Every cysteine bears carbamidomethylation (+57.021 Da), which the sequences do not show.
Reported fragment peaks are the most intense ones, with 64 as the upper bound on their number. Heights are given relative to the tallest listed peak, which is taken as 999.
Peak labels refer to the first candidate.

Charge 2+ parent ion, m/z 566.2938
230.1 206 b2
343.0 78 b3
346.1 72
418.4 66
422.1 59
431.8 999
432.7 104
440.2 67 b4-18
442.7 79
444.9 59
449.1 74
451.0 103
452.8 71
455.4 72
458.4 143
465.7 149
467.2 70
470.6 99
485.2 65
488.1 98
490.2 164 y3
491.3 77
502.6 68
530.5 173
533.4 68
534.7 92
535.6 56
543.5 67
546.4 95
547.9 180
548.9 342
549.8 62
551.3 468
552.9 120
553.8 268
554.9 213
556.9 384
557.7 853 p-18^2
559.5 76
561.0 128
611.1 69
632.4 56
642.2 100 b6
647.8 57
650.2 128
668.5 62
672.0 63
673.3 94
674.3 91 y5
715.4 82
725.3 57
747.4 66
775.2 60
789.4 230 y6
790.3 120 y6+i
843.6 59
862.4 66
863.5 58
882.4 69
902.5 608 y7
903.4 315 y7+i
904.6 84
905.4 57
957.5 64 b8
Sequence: TQLDLAWER
Reliability: 99%
Mass error: +0.9 ppm
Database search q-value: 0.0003
Order not fixed by the main ion series: T1-Q2, L5-A6, W7-E8

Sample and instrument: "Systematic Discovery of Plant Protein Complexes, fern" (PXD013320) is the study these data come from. Biological source: Ceratopteris richardii. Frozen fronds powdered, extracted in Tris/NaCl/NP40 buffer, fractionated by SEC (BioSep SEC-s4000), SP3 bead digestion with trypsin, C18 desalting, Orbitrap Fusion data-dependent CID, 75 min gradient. Recorded for this sample: run type: fraction series; material: frond extract; extract: native extract, size exclusion chromatography. Protease for the digest: trypsin. Tandem mass spectra were obtained on Orbitrap Fusion. Fragment m/z values are accurate only to about 0.5.